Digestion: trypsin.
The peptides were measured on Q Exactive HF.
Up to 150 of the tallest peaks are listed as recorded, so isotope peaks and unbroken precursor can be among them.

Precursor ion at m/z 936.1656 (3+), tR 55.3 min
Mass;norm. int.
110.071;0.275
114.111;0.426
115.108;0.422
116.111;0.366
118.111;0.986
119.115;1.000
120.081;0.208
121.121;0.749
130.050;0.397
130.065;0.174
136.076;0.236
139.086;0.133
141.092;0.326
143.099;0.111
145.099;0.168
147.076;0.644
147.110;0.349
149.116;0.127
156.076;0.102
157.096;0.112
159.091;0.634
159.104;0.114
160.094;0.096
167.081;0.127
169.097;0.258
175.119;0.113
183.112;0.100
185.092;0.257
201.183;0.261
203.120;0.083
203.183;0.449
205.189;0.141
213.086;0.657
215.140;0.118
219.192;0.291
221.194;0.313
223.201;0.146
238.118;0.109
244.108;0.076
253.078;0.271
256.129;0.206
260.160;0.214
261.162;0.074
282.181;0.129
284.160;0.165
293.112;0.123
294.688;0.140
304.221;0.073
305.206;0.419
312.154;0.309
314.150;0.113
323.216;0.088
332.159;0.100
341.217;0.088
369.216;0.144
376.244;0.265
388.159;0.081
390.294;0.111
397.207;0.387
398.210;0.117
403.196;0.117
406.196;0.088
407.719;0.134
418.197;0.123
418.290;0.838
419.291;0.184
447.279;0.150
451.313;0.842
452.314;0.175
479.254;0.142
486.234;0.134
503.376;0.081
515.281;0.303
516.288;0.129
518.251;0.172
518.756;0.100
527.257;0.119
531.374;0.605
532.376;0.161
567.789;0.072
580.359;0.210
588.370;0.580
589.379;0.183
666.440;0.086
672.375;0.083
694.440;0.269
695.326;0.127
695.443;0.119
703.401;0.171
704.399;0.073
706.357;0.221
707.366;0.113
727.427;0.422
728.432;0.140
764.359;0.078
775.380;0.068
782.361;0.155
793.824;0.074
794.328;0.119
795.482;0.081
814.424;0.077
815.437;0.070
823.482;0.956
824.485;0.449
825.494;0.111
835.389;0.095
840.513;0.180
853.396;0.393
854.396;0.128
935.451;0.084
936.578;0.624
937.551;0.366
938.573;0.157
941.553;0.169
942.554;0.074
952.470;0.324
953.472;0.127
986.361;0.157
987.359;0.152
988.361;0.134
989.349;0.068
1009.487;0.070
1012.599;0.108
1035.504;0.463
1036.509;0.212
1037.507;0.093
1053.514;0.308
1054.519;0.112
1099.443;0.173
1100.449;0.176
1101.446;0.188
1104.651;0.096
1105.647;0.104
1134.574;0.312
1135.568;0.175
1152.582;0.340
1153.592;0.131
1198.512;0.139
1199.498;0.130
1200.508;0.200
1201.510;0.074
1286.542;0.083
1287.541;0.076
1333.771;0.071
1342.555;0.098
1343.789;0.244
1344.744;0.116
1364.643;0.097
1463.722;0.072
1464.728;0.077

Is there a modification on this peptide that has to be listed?
Yes, the peptide has an iTRAQ 8-plex tag on the N-terminus, propionamide on C1 and an iTRAQ 8-plex tag on K20.

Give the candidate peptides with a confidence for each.
[iTRAQ8plex]-C[Propionamide]SESAVTVPDVPSFATLFEK[iTRAQ8plex], 90%

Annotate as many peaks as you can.
y1: 451.313
y2: 580.359
y3: 727.427
y4: 840.513
y5: 941.553
y6: 1012.599
y9++: 672.375
b1: 479.254
b3: 695.326
b4: 782.361
b5: 853.396
b6: 952.470
b7: 1053.514
b8: 1152.582
b10: 1364.643
b11: 1463.722
y4-NH3: 823.482
b4-H2O: 764.359
b5-H2O: 835.389
b7-H2O: 1035.504
b8-H2O: 1134.574
internal-VPS: 284.160
internal-VPD: 312.154
internal-PSF-H2O: 314.150
internal-PSF: 332.159
internal-PSFA: 403.196
reporter ion: 114.111
reporter ion: 115.108
reporter ion: 116.111
reporter ion: 118.111
reporter ion: 119.115
reporter ion: 121.121
y1 isotope: 452.314
y3 isotope: 728.432
y4-NH3 isotope: 824.485
y4-NH3 2nd isotope: 825.494
b5 isotope: 854.396
y5 isotope: 942.554
b6 isotope: 953.472
b7-H2O isotope: 1036.509
b7-H2O 2nd isotope: 1037.507
b7 isotope: 1054.519
b8-H2O isotope: 1135.568
b8 isotope: 1153.592
b11 isotope: 1464.728

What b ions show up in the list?
b1, b3, b4, b5, b6, b7, b8, b10 and b11.

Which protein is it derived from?
Hemocyanin subunit L1 (A0A059TGC6), residues 546 to 565 (shared; other genes: 3).

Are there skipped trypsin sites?
The peptide contains none.